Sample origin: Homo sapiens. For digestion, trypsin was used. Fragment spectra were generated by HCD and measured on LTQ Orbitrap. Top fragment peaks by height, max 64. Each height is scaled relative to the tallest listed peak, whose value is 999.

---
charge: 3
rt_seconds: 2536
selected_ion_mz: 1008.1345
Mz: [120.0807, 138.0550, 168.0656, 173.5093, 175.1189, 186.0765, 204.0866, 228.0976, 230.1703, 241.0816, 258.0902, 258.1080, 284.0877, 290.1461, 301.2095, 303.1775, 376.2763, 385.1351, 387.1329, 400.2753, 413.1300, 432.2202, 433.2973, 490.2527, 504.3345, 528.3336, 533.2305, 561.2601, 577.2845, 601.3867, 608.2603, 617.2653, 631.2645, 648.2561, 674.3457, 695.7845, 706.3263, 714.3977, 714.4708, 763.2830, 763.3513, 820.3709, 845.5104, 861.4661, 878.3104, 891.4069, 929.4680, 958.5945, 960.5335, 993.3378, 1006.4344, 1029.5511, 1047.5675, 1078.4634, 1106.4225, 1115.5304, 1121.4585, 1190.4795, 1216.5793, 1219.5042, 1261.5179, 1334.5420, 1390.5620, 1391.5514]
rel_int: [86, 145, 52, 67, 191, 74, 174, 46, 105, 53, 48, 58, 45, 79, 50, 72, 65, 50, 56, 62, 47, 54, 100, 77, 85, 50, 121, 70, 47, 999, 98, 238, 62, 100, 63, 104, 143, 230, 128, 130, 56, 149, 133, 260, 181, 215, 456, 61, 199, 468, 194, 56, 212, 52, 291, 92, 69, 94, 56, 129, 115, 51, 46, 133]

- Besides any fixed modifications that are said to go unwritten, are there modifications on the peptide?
  Yes. Reportable: a TMT 6/10/11-plex tag on the N-terminus and carbamidomethylation on C11.

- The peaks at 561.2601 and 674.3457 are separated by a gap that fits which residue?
  The gap is 113.0856, which matches leucine or isoleucine (L/I), residue mass 113.0841.

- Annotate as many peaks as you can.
  175.1189 = y1, 303.1775 = y2, 432.2202 = y3, 561.2601 = y4, 674.3457 = y5, 929.4680 = y8, 1115.5304 = y10, 1216.5793 = y11, 301.2095 = b1, 400.2753 = b2, 528.3336 = b4, 714.3977 = b6, 861.4661 = b7, 960.5335 = b8, 1047.5675 = b9, 1029.5511 = b9-H2O, 258.1080 = int AGE, 387.1329 = int PC[Carbamidomethyl]E, 120.0807 = imm F, 230.1703 = whole tag

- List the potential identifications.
  [TMT6plex]-AVGAGEFVSPC[Carbamidomethyl]ESGDNTGEPSALEEQR
How sure: 0.99
Other contenders: none

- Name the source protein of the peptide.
  TP53-binding protein 1 (TP53BP1, Q12888), residues 1693 to 1719.